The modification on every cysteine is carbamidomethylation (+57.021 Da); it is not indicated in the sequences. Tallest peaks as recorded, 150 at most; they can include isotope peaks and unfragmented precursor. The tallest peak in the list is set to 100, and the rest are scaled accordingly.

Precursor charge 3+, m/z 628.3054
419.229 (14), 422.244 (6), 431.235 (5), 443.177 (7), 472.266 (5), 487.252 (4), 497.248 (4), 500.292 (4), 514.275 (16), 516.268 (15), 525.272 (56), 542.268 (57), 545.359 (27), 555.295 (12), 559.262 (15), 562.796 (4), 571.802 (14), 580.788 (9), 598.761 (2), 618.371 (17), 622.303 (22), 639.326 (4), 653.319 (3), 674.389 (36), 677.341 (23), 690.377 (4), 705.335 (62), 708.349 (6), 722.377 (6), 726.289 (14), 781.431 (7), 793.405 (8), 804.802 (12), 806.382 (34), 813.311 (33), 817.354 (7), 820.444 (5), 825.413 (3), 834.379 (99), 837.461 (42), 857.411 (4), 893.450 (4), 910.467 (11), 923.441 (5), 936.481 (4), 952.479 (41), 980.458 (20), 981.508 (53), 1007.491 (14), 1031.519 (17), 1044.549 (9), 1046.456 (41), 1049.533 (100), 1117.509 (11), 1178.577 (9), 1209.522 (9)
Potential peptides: no confident match

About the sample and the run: The sample material stems from Arabidopsis thaliana. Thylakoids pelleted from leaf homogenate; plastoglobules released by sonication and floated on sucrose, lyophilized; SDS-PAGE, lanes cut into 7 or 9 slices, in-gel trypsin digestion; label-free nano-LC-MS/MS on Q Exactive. Recorded for this sample: strain: Col-0; time: 2.5 weeks growth; medium: soil, 16 hour photoperiod. Digestion protease: trypsin. MS instrument: Q Exactive.